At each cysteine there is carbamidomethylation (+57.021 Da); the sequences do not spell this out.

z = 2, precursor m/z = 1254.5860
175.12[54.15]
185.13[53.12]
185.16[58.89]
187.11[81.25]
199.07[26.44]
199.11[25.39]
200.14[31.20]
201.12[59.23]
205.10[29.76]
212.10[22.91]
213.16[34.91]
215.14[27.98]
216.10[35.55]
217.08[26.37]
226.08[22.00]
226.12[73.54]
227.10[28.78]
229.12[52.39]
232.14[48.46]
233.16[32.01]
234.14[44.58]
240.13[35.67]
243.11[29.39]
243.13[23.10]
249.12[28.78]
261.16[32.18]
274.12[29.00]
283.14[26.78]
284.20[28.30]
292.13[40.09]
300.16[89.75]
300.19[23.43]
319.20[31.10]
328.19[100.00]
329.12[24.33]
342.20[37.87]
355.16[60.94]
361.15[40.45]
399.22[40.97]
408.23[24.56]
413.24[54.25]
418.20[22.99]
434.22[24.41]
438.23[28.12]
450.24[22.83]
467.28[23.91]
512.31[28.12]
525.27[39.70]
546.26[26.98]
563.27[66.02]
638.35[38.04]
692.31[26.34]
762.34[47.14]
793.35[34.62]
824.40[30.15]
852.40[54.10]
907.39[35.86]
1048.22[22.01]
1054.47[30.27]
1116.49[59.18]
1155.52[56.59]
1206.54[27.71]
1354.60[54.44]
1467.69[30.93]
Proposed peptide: SVLSGFSSEFLAQTFNTEEDTAK
Confidence: probable, 90%
Also possible: nothing close
PTMs: none
Theoretical neutral mass: 2507.1704 Da
Mass error: -5.2 ppm
Matched intensity: 26%
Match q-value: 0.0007
Stretches of unproven order: S1-V2, S4-F10, A12-Q13, T21-K23
Fragment annotation:
175.12[54.15] "?"
185.13[53.12] "?"
185.16[58.89] "?"
187.11[81.25] "b2"
199.07[26.44] "?"
199.11[25.39] "?"
200.14[31.20] "y2-H2O"
201.12[59.23] "y2-NH3"
205.10[29.76] "?"
212.10[22.91] "?"
213.16[34.91] "?"
215.14[27.98] "?"
216.10[35.55] "?"
217.08[26.37] "?"
226.08[22.00] "?"
226.12[73.54] "?"
227.10[28.78] "?"
229.12[52.39] "?"
232.14[48.46] "?"
233.16[32.01] "?"
234.14[44.58] "?"
240.13[35.67] "?"
243.11[29.39] "?"
243.13[23.10] "?"
249.12[28.78] "?"
261.16[32.18] "?"
274.12[29.00] "int. SGF-H2O"
283.14[26.78] "?"
284.20[28.30] "?"
292.13[40.09] "int. SGF"
300.16[89.75] "?"
300.19[23.43] "b3"
319.20[31.10] "y3"
328.19[100.00] "?"
329.12[24.33] "?"
342.20[37.87] "?"
355.16[60.94] "?"
361.15[40.45] "?"
399.22[40.97] "?"
408.23[24.56] "?"
413.24[54.25] "?"
418.20[22.99] "?"
434.22[24.41] "y4"
438.23[28.12] "?"
450.24[22.83] "?"
467.28[23.91] "?"
512.31[28.12] "?"
525.27[39.70] "?"
546.26[26.98] "?"
563.27[66.02] "y5"
638.35[38.04] "?"
692.31[26.34] "y6"
762.34[47.14] "?"
793.35[34.62] "y7"
824.40[30.15] "?"
852.40[54.10] "?"
907.39[35.86] "y8"
1048.22[22.01] "?"
1054.47[30.27] "y9"
1116.49[59.18] "?"
1155.52[56.59] "y10"
1206.54[27.71] "?"
1354.60[54.44] "y12"
1467.69[30.93] "y13"

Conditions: Proteolysis was carried out with trypsin. Fragmentation was carried out by HCD.